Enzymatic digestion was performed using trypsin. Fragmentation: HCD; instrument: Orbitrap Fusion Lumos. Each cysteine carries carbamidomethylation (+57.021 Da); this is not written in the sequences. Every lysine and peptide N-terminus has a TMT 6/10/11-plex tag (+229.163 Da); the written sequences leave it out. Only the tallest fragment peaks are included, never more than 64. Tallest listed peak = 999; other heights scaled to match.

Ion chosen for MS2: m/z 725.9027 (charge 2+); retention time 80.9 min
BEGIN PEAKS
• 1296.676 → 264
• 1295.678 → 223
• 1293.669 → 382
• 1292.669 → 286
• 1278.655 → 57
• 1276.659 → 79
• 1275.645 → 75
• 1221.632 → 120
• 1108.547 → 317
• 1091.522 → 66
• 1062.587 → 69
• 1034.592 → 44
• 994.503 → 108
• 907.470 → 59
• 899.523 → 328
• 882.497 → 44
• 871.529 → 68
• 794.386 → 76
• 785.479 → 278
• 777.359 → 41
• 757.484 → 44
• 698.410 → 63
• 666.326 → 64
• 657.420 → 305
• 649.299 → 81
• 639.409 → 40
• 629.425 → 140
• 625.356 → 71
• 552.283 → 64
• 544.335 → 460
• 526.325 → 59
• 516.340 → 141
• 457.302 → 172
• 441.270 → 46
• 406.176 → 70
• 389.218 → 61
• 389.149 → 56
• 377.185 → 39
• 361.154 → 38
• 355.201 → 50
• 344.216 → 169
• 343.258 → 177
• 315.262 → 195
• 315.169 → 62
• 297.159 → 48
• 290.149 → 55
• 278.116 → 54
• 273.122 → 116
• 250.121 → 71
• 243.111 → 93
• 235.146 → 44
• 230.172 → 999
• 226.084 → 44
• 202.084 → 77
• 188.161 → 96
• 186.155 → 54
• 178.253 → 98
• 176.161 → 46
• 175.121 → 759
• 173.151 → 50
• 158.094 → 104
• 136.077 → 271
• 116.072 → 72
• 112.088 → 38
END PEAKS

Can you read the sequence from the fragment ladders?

The 2+ precursor at m/z 725.9027 corresponds to a neutral mass of 1449.791 Da.

y ions, from the C-terminus, starting at water plus a proton (19.018):
y1 175.121: +156.103 = R
y2 290.149: +115.028 = D
y3 389.218: +99.069 = V
y4 552.283: +163.065 = Y
y5 666.326: +114.043 = N
y6 794.386: +128.060 = Q
y7 907.470: +113.084 = L/I
y8 994.503: +87.033 = S
y9 1108.547: +114.044 = N
From the final y ion to the whole peptide (MH+): 342.25 = L/I with the terminal +229.16

b ladder as read from the N-terminus, with a proton (1.007) as the base:
b1 343.258: +342.251 = L/I with the terminal +229.16
b2 457.302: +114.044 = N
b3 544.335: +87.033 = S
b4 657.420: +113.085 = L/I
b5 785.479: +128.059 = Q
b6 899.523: +114.044 = N
b7 1062.587: +163.064 = Y
(MH+ - H2O) less the final b ion: 370.20 = an unassigned stretch

INSIQNYVDR, calculated mass 1449.778 Da, is the peptide that was matched. The mass differences alone cannot distinguish L from I.

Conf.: near certain
Ions assigned: 175.121: y1, 290.149: y2, 389.218: y3, 552.283: y4, 666.326: y5, 794.386: y6, 907.470: y7, 994.503: y8, 1108.547: y9, 343.258: b1, 457.302: b2, 544.335: b3, 657.420: b4, 785.479: b5, 899.523: b6, 1062.587: b7, 158.094: y1-NH3, 273.122: y2-NH3, 649.299: y5-NH3, 777.359: y6-NH3, 1091.522: y9-NH3, 526.325: b3-H2O, 639.409: b4-H2O, 882.497: b6-NH3, 315.262: a1, 516.340: a3, 629.425: a4, 757.484: a5, 871.529: a6, 1034.592: a7, 202.084: int. NS, 243.111: int. QN, 250.121: int. NY-CO, 278.116: int. NY, 297.159: int. NSI-H2O, 315.169: int. NSI, 377.185: int. NYV, 406.176: int. QNY, 112.088: imm. R-NH3, 136.077: imm. Y, 230.172: tag ion